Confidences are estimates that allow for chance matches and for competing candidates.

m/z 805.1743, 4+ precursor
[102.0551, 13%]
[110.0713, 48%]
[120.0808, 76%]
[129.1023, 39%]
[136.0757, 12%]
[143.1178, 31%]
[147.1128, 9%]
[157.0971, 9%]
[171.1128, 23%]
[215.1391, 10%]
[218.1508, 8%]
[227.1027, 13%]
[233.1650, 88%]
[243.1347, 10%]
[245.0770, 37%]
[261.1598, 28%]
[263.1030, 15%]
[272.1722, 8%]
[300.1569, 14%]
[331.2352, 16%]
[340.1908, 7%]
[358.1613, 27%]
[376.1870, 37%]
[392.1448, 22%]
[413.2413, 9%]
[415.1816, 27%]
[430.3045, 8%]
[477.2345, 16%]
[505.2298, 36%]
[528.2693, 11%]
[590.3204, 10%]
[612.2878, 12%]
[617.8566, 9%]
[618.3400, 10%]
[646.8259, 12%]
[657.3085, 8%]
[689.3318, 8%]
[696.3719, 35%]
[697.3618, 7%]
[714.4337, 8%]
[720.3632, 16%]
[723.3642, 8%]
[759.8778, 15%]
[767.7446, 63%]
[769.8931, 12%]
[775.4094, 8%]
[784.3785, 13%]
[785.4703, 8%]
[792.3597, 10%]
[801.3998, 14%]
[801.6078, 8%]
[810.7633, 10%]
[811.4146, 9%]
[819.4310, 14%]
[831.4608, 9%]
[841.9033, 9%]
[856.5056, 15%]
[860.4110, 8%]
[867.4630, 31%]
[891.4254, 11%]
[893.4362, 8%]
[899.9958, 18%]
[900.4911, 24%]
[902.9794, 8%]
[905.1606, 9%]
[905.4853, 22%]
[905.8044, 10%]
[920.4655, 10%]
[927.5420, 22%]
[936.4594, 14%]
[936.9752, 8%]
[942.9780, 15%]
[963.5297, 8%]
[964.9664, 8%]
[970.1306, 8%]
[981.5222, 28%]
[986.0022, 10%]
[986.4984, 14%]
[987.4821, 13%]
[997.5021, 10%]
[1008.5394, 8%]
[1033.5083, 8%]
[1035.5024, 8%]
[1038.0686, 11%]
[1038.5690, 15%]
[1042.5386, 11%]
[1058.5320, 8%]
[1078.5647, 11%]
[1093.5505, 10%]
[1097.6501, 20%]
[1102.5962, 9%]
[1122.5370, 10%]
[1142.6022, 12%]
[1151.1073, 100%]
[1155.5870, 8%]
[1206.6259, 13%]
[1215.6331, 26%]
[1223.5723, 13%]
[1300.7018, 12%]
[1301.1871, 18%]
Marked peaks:
imm(E)	102.0551
imm(H)	110.0713
imm(F)	120.0808
y1-18	129.1023
imm(Y)	136.0757
internal LG-28	143.1178
y1	147.1128
internal LG	171.1128
internal EL-28	215.1391
y2	218.1508
internal EP	227.1027
a2	233.1650
internal EL	243.1347
internal DE	245.0770
b2	261.1598
internal FD	263.1030
internal ELG	300.1569
y3	331.2352
internal DEL	358.1613
b3	376.1870
internal FDE	392.1448
internal ELGI	413.2413
internal DELG	415.1816
y4	430.3045
a4	477.2345
b4	505.2298
y12^2	617.8566
y6	714.4337
y21^3	767.7446
y7	785.4703
y22^3	810.7633
y16^2	831.4608
y8	856.5056
y24^3	867.4630
y17^2	899.9958
y17^2+i	900.4911
y25^3	905.1606
y9	927.5420
y18^2	981.5222
y19^2	1038.0686
y19^2+i	1038.5690
y11	1097.6501
y20^2	1102.5962
y21-17^2	1142.6022
y21^2	1151.1073
y22-18^2	1206.6259
y22^2	1215.6331
y24^2	1300.7018
What it could be:
1) LFDELGIEPEIYHLNEAHGLAAAFHVLAK 99%
Mods: none; Formula: C150H225N37O42; Error: +2.3 ppm; Share of listed intensity explained: 67%; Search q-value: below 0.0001; Observed mass: 3216.668 Da
Likely co-fragmented peptide: SPKTEVIDGVEHFVVSCGITSDSHPFFTGK, 4+, precursor 805.90. Ions: y6 696.3719, y8 920.4655, b11 1155.5870, y11 1223.5723

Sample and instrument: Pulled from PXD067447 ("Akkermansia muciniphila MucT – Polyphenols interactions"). Sample from Akkermansia muciniphila ATCC BAA-835. Recorded for this sample: strain: MucT (ATCC BAA-835); material: cells; medium: basal medium; treatment: vehicle control; time: 12 h. Proteolysis: trypsin. Measured on Orbitrap Exploris 480 (HCD).